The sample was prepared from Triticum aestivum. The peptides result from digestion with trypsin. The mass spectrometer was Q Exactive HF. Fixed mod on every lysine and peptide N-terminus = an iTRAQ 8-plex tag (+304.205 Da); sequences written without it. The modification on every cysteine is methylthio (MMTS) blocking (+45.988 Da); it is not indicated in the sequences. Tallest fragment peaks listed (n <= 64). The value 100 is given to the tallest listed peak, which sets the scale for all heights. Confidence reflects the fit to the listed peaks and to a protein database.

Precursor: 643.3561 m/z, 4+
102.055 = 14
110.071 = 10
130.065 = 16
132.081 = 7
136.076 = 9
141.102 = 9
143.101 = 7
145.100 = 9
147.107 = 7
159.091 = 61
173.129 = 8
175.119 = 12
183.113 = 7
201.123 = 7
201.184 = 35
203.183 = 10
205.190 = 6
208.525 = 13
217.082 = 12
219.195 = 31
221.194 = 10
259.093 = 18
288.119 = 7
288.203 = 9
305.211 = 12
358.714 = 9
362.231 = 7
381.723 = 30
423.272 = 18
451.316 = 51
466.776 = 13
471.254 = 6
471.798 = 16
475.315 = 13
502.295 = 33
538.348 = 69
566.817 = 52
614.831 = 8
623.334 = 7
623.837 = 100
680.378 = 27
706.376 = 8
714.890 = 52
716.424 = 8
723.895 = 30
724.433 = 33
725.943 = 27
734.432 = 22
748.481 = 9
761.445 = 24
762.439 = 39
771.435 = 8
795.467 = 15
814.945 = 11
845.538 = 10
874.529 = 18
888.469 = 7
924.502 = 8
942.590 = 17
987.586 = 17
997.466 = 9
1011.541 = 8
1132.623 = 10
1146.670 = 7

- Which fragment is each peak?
  451.316 → y(1)
538.348 → y(2)
724.433 → y(3)
795.467 → y(4)
924.502 → y(5)
1011.541 → y(6)
762.439 → b(4)
381.723 → b(4)++
466.776 → b(6)++
502.295 → b(7)++
1132.623 → b(8)
566.817 → b(8)++
623.837 → b(9)++
680.378 → b(10)++
723.895 → b(11)++
888.469 → b(14)++
614.831 → b(9)-H2O++
714.890 → b(11)-H2O++
771.435 → b(12)-H2O++
814.945 → b(13)-H2O++
173.129 → internal LS-CO
183.113 → internal LS-H2O
201.123 → internal LS
217.082 → internal SE
288.119 → internal SEA
102.055 → imm E
159.091 → imm W
305.211 → whole tag

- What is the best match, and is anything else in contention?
  RVSN(+0.98)GLAENLSLSEAWSK 98%

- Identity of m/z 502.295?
  What appears at m/z 502.295 is b(7)++, namely the first 7 residues (RVSNGLA), charge 2+.

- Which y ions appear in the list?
  y1, y2, y3, y4, y5 and y6.

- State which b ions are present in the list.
  b4, b6, b7, b8, b9, b10, b11 and b14.